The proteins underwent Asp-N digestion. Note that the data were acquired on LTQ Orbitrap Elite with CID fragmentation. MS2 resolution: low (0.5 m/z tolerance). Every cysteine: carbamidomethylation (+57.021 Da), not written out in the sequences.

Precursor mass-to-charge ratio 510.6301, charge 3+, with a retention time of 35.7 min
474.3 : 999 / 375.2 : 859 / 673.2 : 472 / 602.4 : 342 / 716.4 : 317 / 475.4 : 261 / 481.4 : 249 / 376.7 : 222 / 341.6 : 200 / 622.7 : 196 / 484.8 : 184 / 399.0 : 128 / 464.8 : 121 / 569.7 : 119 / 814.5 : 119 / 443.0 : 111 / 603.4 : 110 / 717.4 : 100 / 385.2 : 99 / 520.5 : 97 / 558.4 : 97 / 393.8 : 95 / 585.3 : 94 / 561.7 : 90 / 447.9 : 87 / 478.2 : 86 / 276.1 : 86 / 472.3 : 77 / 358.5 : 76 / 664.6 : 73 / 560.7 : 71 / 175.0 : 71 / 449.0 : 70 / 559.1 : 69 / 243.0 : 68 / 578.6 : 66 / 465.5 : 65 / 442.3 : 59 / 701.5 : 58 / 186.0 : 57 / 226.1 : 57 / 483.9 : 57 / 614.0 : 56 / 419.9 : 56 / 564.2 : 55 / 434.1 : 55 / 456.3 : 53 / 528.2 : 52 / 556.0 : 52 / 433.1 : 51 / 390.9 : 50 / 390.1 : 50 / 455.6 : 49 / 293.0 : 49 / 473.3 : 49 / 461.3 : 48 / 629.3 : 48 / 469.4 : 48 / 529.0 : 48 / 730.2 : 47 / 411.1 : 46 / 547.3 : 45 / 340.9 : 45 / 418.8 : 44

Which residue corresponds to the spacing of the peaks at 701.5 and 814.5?
A gap of 113.0 fits leucine or isoleucine (L/I), residue mass 113.1.

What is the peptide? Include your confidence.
{"ANTKKSAINQVVTR": "almost certain"}

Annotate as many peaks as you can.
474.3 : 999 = y4 / 375.2 : 859 = y3 / 673.2 : 472 = y12++ / 602.4 : 342 = y5 / 716.4 : 317 = y6 / 475.4 : 261 = y4 isotope / 481.4 : 249 = none / 376.7 : 222 = none / 341.6 : 200 = none / 622.7 : 196 = y11++ / 484.8 : 184 = none / 399.0 : 128 = none / 464.8 : 121 = b9++ / 569.7 : 119 = none / 814.5 : 119 = b8 / 443.0 : 111 = none / 603.4 : 110 = y5 isotope / 717.4 : 100 = y6 isotope / 385.2 : 99 = none / 520.5 : 97 = none / 558.4 : 97 = y10++ / 393.8 : 95 = none / 585.3 : 94 = y5-NH3 / 561.7 : 90 = none / 447.9 : 87 = none / 478.2 : 86 = none / 276.1 : 86 = y2 / 472.3 : 77 = none / 358.5 : 76 = none / 664.6 : 73 = none / 560.7 : 71 = none / 175.0 : 71 = y1 / 449.0 : 70 = none / 559.1 : 69 = none / 243.0 : 68 = none / 578.6 : 66 = none / 465.5 : 65 = none / 442.3 : 59 = none / 701.5 : 58 = b7 / 186.0 : 57 = none / 226.1 : 57 = none / 483.9 : 57 = none / 614.0 : 56 = none / 419.9 : 56 = none / 564.2 : 55 = none / 434.1 : 55 = none / 456.3 : 53 = none / 528.2 : 52 = none / 556.0 : 52 = none / 433.1 : 51 = none / 390.9 : 50 = none / 390.1 : 50 = none / 455.6 : 49 = none / 293.0 : 49 = none / 473.3 : 49 = none / 461.3 : 48 = none / 629.3 : 48 = none / 469.4 : 48 = none / 529.0 : 48 = none / 730.2 : 47 = none / 411.1 : 46 = none / 547.3 : 45 = none / 340.9 : 45 = none / 418.8 : 44 = none

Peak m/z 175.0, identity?
Ion y1 is the peak at m/z 175.0: the last residue (R), charge 1+.

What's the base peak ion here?
The peak at m/z 474.3 comes from y4, that is, the last 4 residues (VVTR), charge 1+.

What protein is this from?
Large ribosomal subunit protein eL31 (rpl31, Q9URX6), residues 2 to 15.

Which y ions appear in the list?
y1, y2, y3, y4, y5, y6, y10, y11 and y12.